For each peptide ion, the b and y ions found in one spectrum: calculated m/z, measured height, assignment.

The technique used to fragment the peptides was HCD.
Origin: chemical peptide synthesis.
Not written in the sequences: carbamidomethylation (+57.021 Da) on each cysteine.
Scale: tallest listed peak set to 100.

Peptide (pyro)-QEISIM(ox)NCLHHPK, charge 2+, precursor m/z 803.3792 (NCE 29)
```
  147.113: 7.0 <y1+>
  244.166: 100.0 <y2+>
  354.166: 20.0 <b3+>
  381.224: 42.0 <y3+>
  441.198: 35.0 <b4+>
  518.283: 21.0 <y4+>
  526.742: 18.0 <y8++>
  554.282: 9.0 <b5+>
  583.284: 21.0 <y9++>
  626.800: 47.0 <y10++>
  631.367: 12.0 <y5+>
  683.342: 14.0 <y11++>
  701.317: 5.0 <b6+>
  730.326: 2.0 <b12++>
  791.398: 11.0 <y6+>
  905.441: 37.0 <y7+>
  975.391: 5.0 <b8+>
  1052.476: 45.0 <y8+>
  1165.561: 7.0 <y9+>
  1225.534: 21.0 <b10+>
  1252.593: 10.0 <y10+>
  1362.593: 25.0 <b11+>
```

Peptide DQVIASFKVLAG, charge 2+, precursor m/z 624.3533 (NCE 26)
```
  147.076: 16.0 <y2+>
  244.093: 100.0 <b2+>
  260.160: 4.0 <y3+>
  343.161: 74.0 <b3+>
  445.243: 3.0 <b8++>
  456.245: 16.0 <b4+>
  487.324: 6.0 <y5+>
  494.777: 4.0 <b9++>
  527.282: 7.0 <b5+>
  551.319: 2.0 <b10++>
  614.314: 2.0 <b6+>
  634.392: 8.0 <y6+>
  721.424: 17.0 <y7+>
  761.383: 2.0 <b7+>
  792.461: 36.0 <y8+>
  889.478: 3.0 <b8+>
  905.545: 31.0 <y9+>
  988.546: 16.0 <b9+>
  1004.614: 11.0 <y10+>
  1101.630: 10.0 <b10+>
```

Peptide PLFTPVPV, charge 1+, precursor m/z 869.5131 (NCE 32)
```
  211.144: 36.0 <b2+>
  215.139: 100.0 <y2+>
  314.207: 3.0 <y3+>
  358.213: 42.0 <b3+>
  411.260: 16.0 <y4+>
  459.260: 56.0 <b4+>
  512.308: 15.0 <y5+>
  556.313: 31.0 <b5+>
  655.381: 36.0 <b6+>
  752.434: 2.0 <b7+>
```

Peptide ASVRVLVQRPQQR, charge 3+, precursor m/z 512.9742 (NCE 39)
```
  159.076: 4.0 <b2+>
  175.119: 11.0 <y1+>
  264.648: 3.0 <y4++>
  303.178: 2.0 <y2+>
  342.699: 1.0 <y5++>
  406.728: 1.0 <y6++>
  414.246: 4.0 <b4+>
  431.236: 2.0 <y3+>
  456.262: 4.0 <y7++>
  505.317: 6.0 <b9++>
  512.804: 11.0 <y8++>
  513.314: 100.0 <b5+>
  528.289: 23.0 <y4+>
  562.338: 15.0 <y9++>
  617.873: 4.0 <b11++>
  626.398: 12.0 <b6+>
  681.902: 8.0 <b12++>
  853.525: 2.0 <b8+>
```

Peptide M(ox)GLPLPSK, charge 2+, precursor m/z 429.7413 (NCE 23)
```
  147.113: 4.0 <y1+>
  205.064: 20.0 <b2+>
  234.145: 2.0 <y2+>
  271.171: 8.0 <y5++>
  318.148: 55.0 <b3+>
  327.713: 1.0 <y6++>
  331.198: 32.0 <y3+>
  415.201: 1.0 <b4+>
  444.282: 2.0 <y4+>
  528.285: 7.0 <b5+>
  541.334: 100.0 <y5+>
  654.419: 6.0 <y6+>
  711.440: 8.0 <y7+>
```

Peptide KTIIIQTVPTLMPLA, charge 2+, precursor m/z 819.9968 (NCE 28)
```
  203.139: 5.0 <y2+>
  300.192: 100.0 <y3+>
  431.232: 11.0 <y4+>
  456.318: 2.0 <b4+>
  548.342: 2.0 <b10++>
  569.402: 4.0 <b5+>
  604.884: 4.0 <b11++>
  670.405: 2.0 <b12++>
  697.461: 2.0 <b6+>
  718.931: 2.0 <b13++>
  742.417: 8.0 <y7+>
  798.508: 2.0 <b7+>
  897.577: 20.0 <b8+>
  1095.677: 3.0 <b10+>
  1208.761: 8.0 <b11+>
  1339.802: 18.0 <b12+>
```

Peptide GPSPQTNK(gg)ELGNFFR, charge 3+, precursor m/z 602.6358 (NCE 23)
```
  155.081: 15.0 <b2+>
  175.119: 5.0 <y1+>
  242.114: 37.0 <b3+>
  322.187: 5.0 <y2+>
  377.206: 6.0 <y6++>
  462.730: 9.0 <b8++>
  467.225: 11.0 <b5+>
  469.256: 10.0 <y3+>
  527.252: 17.0 <b9++>
  562.796: 11.0 <y8++>
  568.273: 7.0 <b6+>
  583.299: 14.0 <y4+>
  583.794: 20.0 <b10++>
  612.304: 5.0 <b11++>
  619.817: 6.0 <y9++>
  640.320: 79.0 <y5+>
  670.341: 15.0 <y10++>
  682.315: 4.0 <b7+>
  734.371: 4.0 <y11++>
  753.404: 44.0 <y6+>
  782.897: 100.0 <y12++>
  826.413: 44.0 <y13++>
  882.447: 16.0 <y7+>
  924.453: 2.0 <b8+>
  1053.496: 6.0 <b9+>
```

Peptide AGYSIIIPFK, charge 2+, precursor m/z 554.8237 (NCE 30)
```
  129.066: 3.0 <b2+>
  147.113: 7.0 <y1+>
  292.129: 8.0 <b3+>
  294.181: 8.0 <y2+>
  379.161: 6.0 <b4+>
  391.234: 100.0 <y3+>
  492.245: 4.0 <b5+>
  504.318: 17.0 <y4+>
  605.329: 4.0 <b6+>
  617.402: 21.0 <y5+>
  730.486: 13.0 <y6+>
  817.518: 22.0 <y7+>
  980.582: 2.0 <y8+>
  1037.603: 2.0 <y9+>
```